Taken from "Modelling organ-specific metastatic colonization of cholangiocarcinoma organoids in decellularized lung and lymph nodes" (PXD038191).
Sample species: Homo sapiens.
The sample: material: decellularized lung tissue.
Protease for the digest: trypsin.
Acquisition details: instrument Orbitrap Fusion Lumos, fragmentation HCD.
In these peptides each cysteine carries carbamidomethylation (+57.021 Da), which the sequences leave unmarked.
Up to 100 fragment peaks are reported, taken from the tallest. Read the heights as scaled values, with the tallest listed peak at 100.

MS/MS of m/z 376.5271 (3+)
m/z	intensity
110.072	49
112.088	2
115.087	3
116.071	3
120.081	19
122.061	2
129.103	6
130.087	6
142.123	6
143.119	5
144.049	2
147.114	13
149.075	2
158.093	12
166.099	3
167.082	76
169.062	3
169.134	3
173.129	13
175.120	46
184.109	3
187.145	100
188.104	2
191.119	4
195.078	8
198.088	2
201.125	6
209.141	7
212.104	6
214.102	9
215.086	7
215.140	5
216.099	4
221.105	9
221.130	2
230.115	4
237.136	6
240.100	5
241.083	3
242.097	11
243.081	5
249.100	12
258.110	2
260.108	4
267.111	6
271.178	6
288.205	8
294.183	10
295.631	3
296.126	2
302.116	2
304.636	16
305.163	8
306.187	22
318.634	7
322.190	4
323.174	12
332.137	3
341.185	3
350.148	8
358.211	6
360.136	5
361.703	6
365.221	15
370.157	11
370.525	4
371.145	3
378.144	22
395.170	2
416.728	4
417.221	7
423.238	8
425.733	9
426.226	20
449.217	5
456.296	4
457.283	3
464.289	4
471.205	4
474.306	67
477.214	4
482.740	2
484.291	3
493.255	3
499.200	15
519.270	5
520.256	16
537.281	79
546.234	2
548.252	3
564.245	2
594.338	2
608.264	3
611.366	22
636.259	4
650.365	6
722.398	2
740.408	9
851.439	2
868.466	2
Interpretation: QMQEHVSLR - confident, 99%
Chemical formula: C46H78N16O15S; Calculated monoisotopic mass: 1126.5553 Da; Precursor mass error: +3.7 ppm; Cleavages seen: 6 of 8; Protein match: Collagen alpha-1(VI) chain (COL6A1, P12109); Precursor neutral mass: 1126.559 Da; Termini: one end was not made by the enzyme; Residues whose order the peaks leave open: Q1-M2, V6-S7
Explained peaks:
474.306  y4
110.072  immonium H
175.120  y1
306.187  y5²⁺
611.366  y5
426.226  y7-NH3²⁺
499.200  b4-H2O
158.093  y1-NH3
242.097  b2-H2O
370.157  b3-H2O
425.733  y7-H2O²⁺
740.408  y6
288.205  y2
318.634  b5-H2O²⁺
271.178  y2-NH3
361.703  y6-H2O²⁺
358.211  y3-NH3
243.081  b2-NH3
636.259  b5-H2O
456.296  y4-H2O
370.525  p-H2O³⁺
260.108  b2
457.283  y4-NH3
112.088  immonium R-NH3
868.466  y7
395.170  internal QEH
722.398  y6-H2O
851.439  y7-NH3
594.338  y5-NH3